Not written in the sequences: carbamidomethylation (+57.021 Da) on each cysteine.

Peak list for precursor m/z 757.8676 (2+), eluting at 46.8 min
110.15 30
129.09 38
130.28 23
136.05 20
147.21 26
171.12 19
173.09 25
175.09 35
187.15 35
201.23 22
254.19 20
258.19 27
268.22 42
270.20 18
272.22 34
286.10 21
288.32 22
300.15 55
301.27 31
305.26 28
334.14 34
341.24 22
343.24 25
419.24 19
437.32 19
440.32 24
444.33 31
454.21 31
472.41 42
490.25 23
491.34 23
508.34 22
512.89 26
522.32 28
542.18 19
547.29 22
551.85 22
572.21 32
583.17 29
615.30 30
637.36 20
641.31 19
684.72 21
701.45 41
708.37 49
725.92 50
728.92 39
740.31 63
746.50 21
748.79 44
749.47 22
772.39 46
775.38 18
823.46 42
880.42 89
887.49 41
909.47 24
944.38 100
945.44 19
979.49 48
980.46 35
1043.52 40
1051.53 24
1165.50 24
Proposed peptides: {"ATLGEVGN(deam)AEHM(ox)LR": "98%"}
Calculated monoisotopic mass: 1513.7195 Da; Precursor mass error: +0.8 ppm; Intensity explained: 38%
Peak identities: immonium H (110.15) | b2 (173.09) | y1 (175.09) | a3 (258.19) | b3-18 (268.22) | y2-18 (270.20) | b3 (286.10) | y2 (288.32) | b4 (343.24) | y7^2 or a5 (444.33) | b5-18 (454.21) | b5 (472.41) | y9^2 (522.32) | y4 (572.21) | y11^2 (615.30) | y5 (701.45) | parent-18^2 (748.79) | y6 (772.39) | y7 (887.49) | y8 (944.38) | y8+i (945.44) | y9 (1043.52)

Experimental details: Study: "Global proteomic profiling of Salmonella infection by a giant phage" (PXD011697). Sample from Salmonella phage SPN3US. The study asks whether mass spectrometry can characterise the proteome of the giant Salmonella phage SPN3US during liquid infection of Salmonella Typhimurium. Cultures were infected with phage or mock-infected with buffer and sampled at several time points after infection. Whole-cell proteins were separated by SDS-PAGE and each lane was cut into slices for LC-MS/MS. Conditions of this sample: material: cells; medium: M9CA medium with glucose. The protein sample was treated with trypsin for digestion. The peptides were measured on Orbitrap Fusion Lumos. Fragments were measured at unit resolution, so match them within 0.5 m/z.